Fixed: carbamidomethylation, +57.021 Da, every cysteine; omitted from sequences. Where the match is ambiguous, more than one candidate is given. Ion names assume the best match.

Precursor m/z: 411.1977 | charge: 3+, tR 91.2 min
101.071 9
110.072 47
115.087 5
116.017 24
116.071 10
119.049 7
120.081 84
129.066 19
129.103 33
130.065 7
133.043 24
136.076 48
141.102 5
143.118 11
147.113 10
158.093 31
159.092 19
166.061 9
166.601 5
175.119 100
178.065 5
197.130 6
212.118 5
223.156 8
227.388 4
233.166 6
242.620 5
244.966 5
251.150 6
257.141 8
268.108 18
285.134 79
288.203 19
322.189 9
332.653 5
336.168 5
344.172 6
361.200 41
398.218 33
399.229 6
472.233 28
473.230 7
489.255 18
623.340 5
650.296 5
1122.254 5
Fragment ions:
- y1+, 175.119
- y2+, 361.200
- y3+, 489.255
- b2+, 285.134
- b3+, 398.218
- y1-NH3+, 158.093
- y2-NH3+, 344.172
- y3-NH3+, 472.233
- a2+, 257.141
- internal HL-CO, 223.156
- internal HL, 251.150
- imm. Q, 101.071
- imm. H, 110.072
- imm. F, 120.081
- imm. C(cam), 133.043
- imm. W, 159.092
Likeliest peptide: FHLGQCQWR
Probability: 99%
Runners-up: none in contention
Modifications: only the fixed ones; Chemical formula: C55H78N18O13S; Source protein: Histone acetyltransferase KAT8 (KAT8, Q9H7Z6); Protein's organism: Homo sapiens; Observed mass: 1230.571 Da; Order taken from the database: F1-H2, G4-C6

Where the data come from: Organism(s): Homo sapiens. Sample conditions: material: peripheral blood mononuclear cells; treatment: untreated control; extract: nuclear proteins; method: Q Exactive LC-MS/MS. Protease used: trypsin. MS/MS fragmentation: HCD.